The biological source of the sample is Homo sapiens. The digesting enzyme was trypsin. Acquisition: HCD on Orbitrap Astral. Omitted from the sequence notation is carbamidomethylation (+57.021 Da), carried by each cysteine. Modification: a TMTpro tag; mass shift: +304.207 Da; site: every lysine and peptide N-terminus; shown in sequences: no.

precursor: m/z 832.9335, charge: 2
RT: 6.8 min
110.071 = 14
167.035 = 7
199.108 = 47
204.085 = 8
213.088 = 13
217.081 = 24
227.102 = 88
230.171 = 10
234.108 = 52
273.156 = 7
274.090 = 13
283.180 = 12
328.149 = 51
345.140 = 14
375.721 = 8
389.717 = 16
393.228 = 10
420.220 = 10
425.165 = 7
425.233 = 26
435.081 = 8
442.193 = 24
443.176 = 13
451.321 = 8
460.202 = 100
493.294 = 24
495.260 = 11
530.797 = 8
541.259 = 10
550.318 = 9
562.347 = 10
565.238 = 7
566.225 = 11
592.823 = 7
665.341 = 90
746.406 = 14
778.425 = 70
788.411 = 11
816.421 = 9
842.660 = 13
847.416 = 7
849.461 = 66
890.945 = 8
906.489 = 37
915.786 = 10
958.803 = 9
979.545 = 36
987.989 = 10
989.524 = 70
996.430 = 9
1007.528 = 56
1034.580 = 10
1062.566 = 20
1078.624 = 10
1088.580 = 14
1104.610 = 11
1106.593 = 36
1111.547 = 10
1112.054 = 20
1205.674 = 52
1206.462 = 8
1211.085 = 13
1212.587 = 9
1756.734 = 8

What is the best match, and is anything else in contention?
STGDIAGTVVPETN (prob. 0.99)

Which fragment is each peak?
y2 = 234.11; y4 = 460.20; y8 = 816.42; b2 = 493.29; b3 = 550.32; b4 = 665.34; b5 = 778.43; b6 = 849.46; b7 = 906.49; b8 = 1007.53; b9 = 1106.59; b10 = 1205.67; y2-NH3 = 217.08; y3-H2O = 345.14; y4-H2O = 442.19; y4-NH3 = 443.18; y5-H2O = 541.26; b8-H2O = 989.52; b9-H2O = 1088.58; internal PE-CO = 199.11; internal PE = 227.10; internal PET = 328.15

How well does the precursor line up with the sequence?
Taking 832.9367 as the calculated m/z, the error equals -3.9 ppm.

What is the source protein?
Tight junction protein 2 (TJP2, Q9UDY2), residues 461 to 474.

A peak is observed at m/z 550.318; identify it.
The peak at m/z 550.318 comes from b3, that is, the first 3 residues (STG), charge 1+.

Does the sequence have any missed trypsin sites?
There are none.